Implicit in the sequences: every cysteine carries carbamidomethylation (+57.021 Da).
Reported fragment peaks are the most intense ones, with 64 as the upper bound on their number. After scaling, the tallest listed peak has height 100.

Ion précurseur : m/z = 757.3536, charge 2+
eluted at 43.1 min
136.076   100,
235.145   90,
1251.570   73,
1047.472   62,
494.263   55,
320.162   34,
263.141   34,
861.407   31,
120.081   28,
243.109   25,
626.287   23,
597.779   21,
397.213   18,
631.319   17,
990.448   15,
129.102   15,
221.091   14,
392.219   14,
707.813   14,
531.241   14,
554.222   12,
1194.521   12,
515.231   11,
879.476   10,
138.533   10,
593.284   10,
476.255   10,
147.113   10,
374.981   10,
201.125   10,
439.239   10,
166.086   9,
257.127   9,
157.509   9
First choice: VYGFGETEHPSYK (0.99)
Elemental formula: C70H96N16O22; Calculated mass: 1512.6885 Da; Error: +2.7 ppm; Matched intensity: 82%; Cleavages seen: 10 of 12; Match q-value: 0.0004; Observed mass: 1512.693 Da; Residues whose order the peaks leave open: T7-E8, S11-Y12
Peak assignments:
| m/z | ion |
|---|---|
| 120.081 | imm. F |
| 129.102 | y1-H2O |
| 136.076 | imm. Y |
| 147.113 | y1 |
| 221.091 | internal YG |
| 235.145 | a2 |
| 263.141 | b2 |
| 320.162 | b3 |
| 397.213 | y3 |
| 476.255 | y4-H2O |
| 494.263 | y4 |
| 515.231 | y9-H2O(2+) |
| 597.779 | y10(2+) |
| 626.287 | y11(2+) |
| 631.319 | y5 |
| 707.813 | y12(2+) |
| 861.407 | y7 |
| 990.448 | y8 |
| 1047.472 | y9 |
| 1194.521 | y10 |
| 1251.570 | y11 |

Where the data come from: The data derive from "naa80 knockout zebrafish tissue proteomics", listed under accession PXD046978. Biological source: Danio rerio. Tissue lysis in NP-40 buffer, reduction/alkylation, protein aggregation capture on magnetic beads, trypsin/LysC digestion, C18 desalting; nanoLC 50 cm C18, 195 min gradient, Orbitrap Exploris 480 DDA Top15 HCD. Sample conditions: material: gut; genotype: wild type. The digesting enzyme was trypsin. Instrument and fragmentation method: Orbitrap Exploris 480, HCD.